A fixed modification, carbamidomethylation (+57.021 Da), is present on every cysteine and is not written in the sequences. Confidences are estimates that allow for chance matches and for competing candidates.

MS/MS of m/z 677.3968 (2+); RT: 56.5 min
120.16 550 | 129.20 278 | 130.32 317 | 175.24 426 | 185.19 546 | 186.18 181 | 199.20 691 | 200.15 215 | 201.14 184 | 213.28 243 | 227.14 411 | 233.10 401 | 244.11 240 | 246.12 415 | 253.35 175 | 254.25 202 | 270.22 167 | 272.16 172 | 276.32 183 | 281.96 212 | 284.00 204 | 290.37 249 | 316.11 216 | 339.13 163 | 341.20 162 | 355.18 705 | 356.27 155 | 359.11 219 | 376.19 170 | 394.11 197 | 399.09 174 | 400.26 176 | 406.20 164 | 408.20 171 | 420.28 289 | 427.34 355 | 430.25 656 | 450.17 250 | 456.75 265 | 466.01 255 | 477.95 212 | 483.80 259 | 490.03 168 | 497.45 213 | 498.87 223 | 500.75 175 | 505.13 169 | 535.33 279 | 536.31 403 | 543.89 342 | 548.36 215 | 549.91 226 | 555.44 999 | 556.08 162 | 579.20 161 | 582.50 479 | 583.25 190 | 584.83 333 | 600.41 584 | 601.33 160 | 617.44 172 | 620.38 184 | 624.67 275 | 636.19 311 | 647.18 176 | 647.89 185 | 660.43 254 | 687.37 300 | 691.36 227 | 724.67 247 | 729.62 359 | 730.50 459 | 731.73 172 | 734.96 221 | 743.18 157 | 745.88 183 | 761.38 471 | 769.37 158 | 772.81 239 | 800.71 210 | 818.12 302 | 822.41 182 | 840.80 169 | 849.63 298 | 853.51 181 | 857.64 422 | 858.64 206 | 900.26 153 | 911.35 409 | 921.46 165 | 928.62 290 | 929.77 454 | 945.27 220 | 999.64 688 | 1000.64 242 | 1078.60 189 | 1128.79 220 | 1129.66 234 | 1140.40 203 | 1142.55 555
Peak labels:
175.24,y_1
199.20,a_2
227.14,b_2
246.12,y_2
341.20,y_3-18
355.18,b_3
356.27,b_3+i
359.11,y_3
408.20,b_4-18
430.25,y_4
497.45,b_5
600.41,y_6
601.33,y_6+i
729.62,y_7
857.64,y_8
858.64,y_8+i
928.62,y_9
999.64,y_10
1000.64,y_10+i
Best match: LIQAAQEAVAIAR (prob. 0.99)
Mods: none
Matched intensity: 26%
Bonds covered: 10 of 12
Precursor neutral mass: 1352.779 Da

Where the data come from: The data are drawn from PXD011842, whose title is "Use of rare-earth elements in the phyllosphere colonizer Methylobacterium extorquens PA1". The sample was taken from Methylorubrum extorquens PA1. Sample details: strain: PA1; material: bacterial cells. Protease: trypsin. The instrument in this experiment was Orbitrap Fusion; ions were fragmented by HCD. MS2 resolution: low (0.5 m/z tolerance).